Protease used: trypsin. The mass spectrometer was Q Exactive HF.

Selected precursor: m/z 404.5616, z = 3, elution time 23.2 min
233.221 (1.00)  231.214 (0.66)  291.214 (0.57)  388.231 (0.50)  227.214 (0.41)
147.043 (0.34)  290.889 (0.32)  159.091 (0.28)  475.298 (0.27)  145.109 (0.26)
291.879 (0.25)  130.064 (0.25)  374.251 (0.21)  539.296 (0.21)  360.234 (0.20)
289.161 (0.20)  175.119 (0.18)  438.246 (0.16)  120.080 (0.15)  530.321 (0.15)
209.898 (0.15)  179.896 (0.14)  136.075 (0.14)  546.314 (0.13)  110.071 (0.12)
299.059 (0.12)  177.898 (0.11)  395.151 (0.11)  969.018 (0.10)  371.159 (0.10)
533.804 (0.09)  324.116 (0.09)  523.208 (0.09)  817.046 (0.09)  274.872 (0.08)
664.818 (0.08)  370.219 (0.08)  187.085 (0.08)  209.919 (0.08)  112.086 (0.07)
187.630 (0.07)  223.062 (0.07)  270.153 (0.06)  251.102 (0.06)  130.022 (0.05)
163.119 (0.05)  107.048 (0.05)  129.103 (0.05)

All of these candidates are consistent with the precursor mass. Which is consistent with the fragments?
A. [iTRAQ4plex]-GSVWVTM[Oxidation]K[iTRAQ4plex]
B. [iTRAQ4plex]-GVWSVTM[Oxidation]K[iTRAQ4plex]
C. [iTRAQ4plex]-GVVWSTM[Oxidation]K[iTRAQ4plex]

Result: A, [iTRAQ4plex]-GSVWVTM[Oxidation]K[iTRAQ4plex]. Ion matches (b and y): 6 for A, 4 for B and 4 for C.

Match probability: 0.98
Annotated peaks:
291.214: y1
388.231: b3
159.091: Imm-W
475.298: y3-CH4SO
145.109: tag ion
374.251: y2-CH4SO
539.296: y3
360.234: a3
289.161: b2
438.246: y2
370.219: b3-H2O
270.153: y3++